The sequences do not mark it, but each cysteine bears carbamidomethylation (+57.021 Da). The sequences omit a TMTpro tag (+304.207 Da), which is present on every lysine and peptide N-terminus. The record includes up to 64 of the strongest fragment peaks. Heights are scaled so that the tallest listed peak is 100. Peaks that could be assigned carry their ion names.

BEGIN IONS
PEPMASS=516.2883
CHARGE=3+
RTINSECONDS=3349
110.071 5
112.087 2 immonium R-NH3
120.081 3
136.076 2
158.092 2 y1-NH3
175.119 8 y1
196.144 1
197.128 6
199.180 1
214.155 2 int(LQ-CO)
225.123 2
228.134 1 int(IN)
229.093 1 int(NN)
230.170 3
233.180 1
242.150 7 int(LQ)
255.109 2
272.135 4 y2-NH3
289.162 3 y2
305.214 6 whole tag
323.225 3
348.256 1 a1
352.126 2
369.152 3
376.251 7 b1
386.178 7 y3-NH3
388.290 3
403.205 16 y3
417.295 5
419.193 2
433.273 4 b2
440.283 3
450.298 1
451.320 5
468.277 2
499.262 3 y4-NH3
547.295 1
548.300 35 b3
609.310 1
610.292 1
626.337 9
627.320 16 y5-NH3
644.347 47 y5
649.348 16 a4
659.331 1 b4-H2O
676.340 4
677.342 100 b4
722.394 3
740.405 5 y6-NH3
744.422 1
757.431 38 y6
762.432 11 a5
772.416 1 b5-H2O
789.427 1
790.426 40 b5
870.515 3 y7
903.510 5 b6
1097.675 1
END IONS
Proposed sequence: AGDEILQINNR
Confidence in the match: firm, 99%
Other possibilities: -
Modified residues: only the fixed ones
Elemental formula: C59[13C]7H112N18[15N]2O22
Backbone bonds with an ion: 9 of 10
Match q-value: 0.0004
Protein: TIAM Rac1 associated GEF 1 (Tiam1, A0ABK0LCY7)
Protein positions: 909-919
Organism: Rattus norvegicus
Observed mass: 1545.843 Da
Order not fixed by the main ion series: Q7-I8

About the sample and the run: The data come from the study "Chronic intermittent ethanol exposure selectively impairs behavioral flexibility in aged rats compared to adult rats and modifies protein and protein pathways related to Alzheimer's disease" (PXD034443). Taxon: Rattus norvegicus. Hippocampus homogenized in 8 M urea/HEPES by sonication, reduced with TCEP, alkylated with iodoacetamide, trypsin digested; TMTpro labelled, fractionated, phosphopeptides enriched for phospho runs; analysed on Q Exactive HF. Conditions of this sample: material: hippocampus; time: young adult (8 weeks old at start); tmt mix: ethanol gavage and water gavage rats; fraction: 19. The protease used was trypsin. For these measurements the instrument was Q Exactive HF.